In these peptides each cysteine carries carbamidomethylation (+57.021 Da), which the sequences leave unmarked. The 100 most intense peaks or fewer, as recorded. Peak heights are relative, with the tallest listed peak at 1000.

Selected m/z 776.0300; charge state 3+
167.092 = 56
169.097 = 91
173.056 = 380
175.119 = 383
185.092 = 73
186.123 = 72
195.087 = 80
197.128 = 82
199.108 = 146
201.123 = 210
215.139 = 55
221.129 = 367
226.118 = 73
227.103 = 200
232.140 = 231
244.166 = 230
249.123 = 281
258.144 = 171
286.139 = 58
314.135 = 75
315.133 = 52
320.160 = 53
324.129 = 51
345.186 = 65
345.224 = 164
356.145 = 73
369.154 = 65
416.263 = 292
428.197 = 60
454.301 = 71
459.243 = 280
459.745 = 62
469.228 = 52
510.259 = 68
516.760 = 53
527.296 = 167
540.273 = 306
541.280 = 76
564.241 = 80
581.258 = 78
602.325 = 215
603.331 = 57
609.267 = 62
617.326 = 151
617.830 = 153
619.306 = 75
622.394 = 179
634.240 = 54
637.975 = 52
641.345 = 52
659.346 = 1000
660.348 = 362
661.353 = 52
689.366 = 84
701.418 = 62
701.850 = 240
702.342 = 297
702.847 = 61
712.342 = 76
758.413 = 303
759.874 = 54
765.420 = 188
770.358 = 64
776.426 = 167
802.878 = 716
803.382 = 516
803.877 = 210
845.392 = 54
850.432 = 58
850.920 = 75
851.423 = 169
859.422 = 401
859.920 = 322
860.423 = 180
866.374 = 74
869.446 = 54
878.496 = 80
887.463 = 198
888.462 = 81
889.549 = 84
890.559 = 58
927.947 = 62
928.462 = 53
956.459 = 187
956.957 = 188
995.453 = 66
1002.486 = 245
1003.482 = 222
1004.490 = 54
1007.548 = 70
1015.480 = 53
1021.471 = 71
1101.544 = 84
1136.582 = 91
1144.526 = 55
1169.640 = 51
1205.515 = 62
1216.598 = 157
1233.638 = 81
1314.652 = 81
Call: [Carbamyl]-ELEGHISDLQEDLDSERAAR (confidence 90%)
Formula: C94H152N30O39
Precursor error: -6.5 ppm
Matched intensity: 34%
From protein: Myosin-11 (MYH11, P35749)
Position in protein: 1115-1134
Measured neutral mass: 2325.068 Da
Marked peaks: 175.12 is y1 | 689.37 is y6 | 345.19 is y6(2+) | 459.24 is y8(2+) | 516.76 is y9(2+) | 701.85 is y12(2+) | 802.88 is y14(2+) | 859.42 is y15(2+) | 927.95 is y16(2+) | 956.46 is y17(2+) | 637.98 is y17(3+) | 173.06 is b1 | 286.14 is b2 | 609.27 is b5 | 1015.48 is y9-NH3 | 1144.53 is y10-NH3 | 850.92 is y15-NH3(2+) | 258.14 is a2 | 770.36 is precursor-NH3(3+) | 324.13 is int. EGH | 459.75 is y8(2+) iso1 | 803.38 is y14(2+) iso1 | 803.88 is y14(2+) iso2 | 859.92 is y15(2+) iso1 | 860.42 is y15(2+) iso2 | 956.96 is y17(2+) iso1

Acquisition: The sample analysed here came from Homo sapiens. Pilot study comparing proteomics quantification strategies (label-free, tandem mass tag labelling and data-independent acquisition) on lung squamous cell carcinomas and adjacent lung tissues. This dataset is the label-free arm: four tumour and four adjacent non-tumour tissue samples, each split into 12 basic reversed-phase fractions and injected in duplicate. Sample conditions: material: lung tissue; clinical group: lung squamous cell carcinoma tumor; method: label-free LC-MS/MS, Q Exactive, basic reversed-phase fractionation; fraction: bRPLC fraction 03. Digestion was done with trypsin. These are HCD spectra.